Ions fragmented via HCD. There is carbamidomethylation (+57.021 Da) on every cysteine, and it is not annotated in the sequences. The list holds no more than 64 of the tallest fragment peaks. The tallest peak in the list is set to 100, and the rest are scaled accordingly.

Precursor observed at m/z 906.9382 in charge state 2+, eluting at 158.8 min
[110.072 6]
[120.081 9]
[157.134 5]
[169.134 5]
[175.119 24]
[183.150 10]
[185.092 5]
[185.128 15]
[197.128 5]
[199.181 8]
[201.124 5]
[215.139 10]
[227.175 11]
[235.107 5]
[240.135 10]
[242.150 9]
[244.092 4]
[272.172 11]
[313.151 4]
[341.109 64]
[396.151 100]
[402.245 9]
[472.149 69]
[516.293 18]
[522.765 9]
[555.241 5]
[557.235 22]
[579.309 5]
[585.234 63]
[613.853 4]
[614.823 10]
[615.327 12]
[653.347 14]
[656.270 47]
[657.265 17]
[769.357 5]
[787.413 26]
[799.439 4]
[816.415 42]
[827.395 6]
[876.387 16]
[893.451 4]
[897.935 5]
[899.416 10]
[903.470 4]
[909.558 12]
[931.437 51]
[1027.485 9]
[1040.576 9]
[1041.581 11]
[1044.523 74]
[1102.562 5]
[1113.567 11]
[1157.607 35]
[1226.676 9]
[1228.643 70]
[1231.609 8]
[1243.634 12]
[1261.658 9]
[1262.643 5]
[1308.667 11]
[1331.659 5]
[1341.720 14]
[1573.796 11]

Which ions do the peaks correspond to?
175.119 is y1+ +R, 402.245 is y3+ +QV, 516.293 is y4+ +N, 653.347 is y5+ +H, 816.415 is y6+ +Y, 931.437 is y7+ +D, 1044.523 is y8+ +L, 522.765 is y8++, 1157.607 is y9+ +I, 579.309 is y9++, 1228.643 is y10+ +A, 614.823 is y10++, 1341.720 is y11+ +I, 341.109 is b3+ +[Gln->pyro-Glu]-QND, 472.149 is b4+ +M, 585.234 is b5+ +I, 656.270 is b6+ +A, 769.357 is b7+ +I, 897.935 is prec-H2O++, 157.134 is internal IA-CO, 185.128 is internal IA, 199.181 is internal IL-CO, 227.175 is internal IL, 110.072 is imm H, 615.327 is y10++ M+1

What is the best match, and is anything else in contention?
[Gln->pyro-Glu]-QNDMIAILDYHNQVR (confidence 0.99)

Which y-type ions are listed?
y1, y3, y4, y5, y6, y7, y8, y9, y10 and y11.

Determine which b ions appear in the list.
b3, b4, b5, b6 and b7.